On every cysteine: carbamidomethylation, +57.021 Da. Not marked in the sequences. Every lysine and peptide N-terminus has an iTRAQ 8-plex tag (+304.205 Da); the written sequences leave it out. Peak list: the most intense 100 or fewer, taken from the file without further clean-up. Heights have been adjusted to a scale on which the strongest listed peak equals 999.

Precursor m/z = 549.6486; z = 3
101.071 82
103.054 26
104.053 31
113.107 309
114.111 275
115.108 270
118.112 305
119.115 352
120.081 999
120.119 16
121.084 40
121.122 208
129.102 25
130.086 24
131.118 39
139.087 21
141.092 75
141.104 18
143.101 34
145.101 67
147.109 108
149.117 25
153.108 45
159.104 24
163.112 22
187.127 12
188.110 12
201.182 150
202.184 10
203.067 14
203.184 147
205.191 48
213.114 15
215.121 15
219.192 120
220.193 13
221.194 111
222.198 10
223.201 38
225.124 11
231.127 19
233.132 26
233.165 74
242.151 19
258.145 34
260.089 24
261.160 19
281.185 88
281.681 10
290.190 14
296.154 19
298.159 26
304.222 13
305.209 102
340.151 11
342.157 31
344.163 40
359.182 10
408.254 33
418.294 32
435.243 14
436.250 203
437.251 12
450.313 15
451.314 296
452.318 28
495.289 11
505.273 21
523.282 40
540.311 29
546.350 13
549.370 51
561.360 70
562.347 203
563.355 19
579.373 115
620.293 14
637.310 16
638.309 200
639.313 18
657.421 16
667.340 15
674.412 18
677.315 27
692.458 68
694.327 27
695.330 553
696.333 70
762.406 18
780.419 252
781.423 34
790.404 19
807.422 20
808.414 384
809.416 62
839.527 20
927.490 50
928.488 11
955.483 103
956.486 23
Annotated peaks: 451.31 is y1 | 579.37 is y2 | 290.19 is y2²⁺ | 692.46 is y3 | 839.53 is y4 | 436.25 is b1 | 523.28 is b2 | 638.31 is b3 | 695.33 is b4 | 808.41 is b5 | 955.48 is b6 | 561.36 is y2-H2O | 562.35 is y2-NH3 | 281.68 is y2-NH3²⁺ | 505.27 is b2-H2O | 620.29 is b3-H2O | 677.32 is b4-H2O | 790.40 is b5-H2O | 408.25 is a1 | 495.29 is a2 | 667.34 is a4 | 780.42 is a5 | 927.49 is a6 | 203.07 is internal SD | 233.17 is internal LF-CO | 242.15 is internal LQ | 261.16 is internal LF | 101.07 is Imm-Q | 104.05 is Imm-M | 305.21 is cleaved tag | 113.11 is reporter | 114.11 is reporter | 115.11 is reporter | 118.11 is reporter | 119.12 is reporter | 120.12 is reporter | 121.12 is reporter | 437.25 is b1 M+1 | 452.32 is y1 M+1 | 563.36 is y2-NH3 M+1 | 639.31 is b3 M+1 | 696.33 is b4 M+1 | 781.42 is a5 M+1 | 809.42 is b5 M+1 | 928.49 is a6 M+1 | 956.49 is b6 M+1
Peptide call: MSDGLFLQK
Estimated confidence: near certain
PTMs: only the fixed ones
Chemical formula: C60[13C]14H123N17[15N]2O20S
Precursor error: -5.0 ppm
Share of listed intensity explained: 63%
Bond coverage: 8 of 8
Protein: Isocitrate dehydrogenase [NAD] subunit, mitochondrial (IDH3A, A0A8C2QX64)
Protein positions: 234-242

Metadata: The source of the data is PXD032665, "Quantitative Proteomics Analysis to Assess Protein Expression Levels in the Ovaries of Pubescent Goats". The sample originates from Capra hircus. Conditions of this sample: strain: Anhui white goat; material: ovary; itraq mix: prepubertal and pubertal ovaries. Digestion of the proteins employed trypsin. Spectrometer: Q Exactive HF.